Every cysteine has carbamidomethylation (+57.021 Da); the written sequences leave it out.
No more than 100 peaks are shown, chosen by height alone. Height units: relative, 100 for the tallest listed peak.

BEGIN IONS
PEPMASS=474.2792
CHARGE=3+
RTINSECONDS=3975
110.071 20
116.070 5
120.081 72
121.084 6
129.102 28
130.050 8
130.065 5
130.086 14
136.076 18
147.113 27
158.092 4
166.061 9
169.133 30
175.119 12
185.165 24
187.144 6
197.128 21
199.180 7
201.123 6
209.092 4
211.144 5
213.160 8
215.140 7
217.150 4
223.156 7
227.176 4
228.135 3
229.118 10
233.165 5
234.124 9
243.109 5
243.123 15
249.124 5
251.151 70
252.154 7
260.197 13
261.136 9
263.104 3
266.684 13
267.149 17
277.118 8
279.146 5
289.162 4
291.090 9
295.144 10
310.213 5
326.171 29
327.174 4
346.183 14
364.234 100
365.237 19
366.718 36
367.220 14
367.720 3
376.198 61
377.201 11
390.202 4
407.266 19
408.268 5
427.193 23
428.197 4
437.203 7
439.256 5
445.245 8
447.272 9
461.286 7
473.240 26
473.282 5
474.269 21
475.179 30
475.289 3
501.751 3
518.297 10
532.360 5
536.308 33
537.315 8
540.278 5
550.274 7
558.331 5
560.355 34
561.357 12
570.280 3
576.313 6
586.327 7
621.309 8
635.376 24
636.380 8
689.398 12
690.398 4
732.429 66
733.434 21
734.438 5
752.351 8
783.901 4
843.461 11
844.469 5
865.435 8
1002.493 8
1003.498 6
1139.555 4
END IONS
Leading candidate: IHIPVEPVEFLK, 99%
PTMs: none
Mass error: +2.2 ppm
Matched intensity: 64%
Measured neutral mass: 1419.816 Da
Ion assignments: y1 (147.113); y2 (260.197); y3 (407.266); y4 (536.308); y5 (635.376); y6 (732.429); y6(2+) (366.718); b2 (251.151); b3 (364.234); b4 (461.286); b5 (560.355); b6 (689.398); y1-H2O (129.102); y1-NH3 (130.086); y4-H2O (518.297); y7-H2O (843.461); a2 (223.156); a5 (532.360); internal PV-CO (169.133); internal PV (197.128); internal VE-CO (201.123); internal IP (211.144); internal VE (229.118); internal EF-CO (249.124); internal EF (277.118); internal IPV (310.213); internal PVE (326.171); internal EFL (390.202); internal IPVE (439.256); internal HIPV (447.272); internal PVEF (473.240); internal PVEFL (586.327); H immonium (110.071); F immonium (120.081); F immonium iso1 (121.084); b2 iso1 (252.154); internal PVE iso1 (327.174); b3 iso1 (365.237); y6(2+) iso1 (367.220); y6(2+) iso2 (367.720); y3 iso1 (408.268); y4 iso1 (537.315); b5 iso1 (561.357); y5 iso1 (636.380); b6 iso1 (690.398); y6 iso1 (733.434); y6 iso2 (734.438); y7-H2O iso1 (844.469)
Apparently also in the isolation window: VILTGGIVHHLMAGFGGGR, 4+, precursor 473.76. Ions: y1 (175.119); b2 (213.160); y3 (289.162); y4 (346.183); y6 (550.274); y7 (621.309); y8 (752.351); y9 (865.435); y10 (1002.493); y11 (1139.555)

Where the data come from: Enzyme used for proteolysis: trypsin. Instrument: Orbitrap Exploris 480, HCD.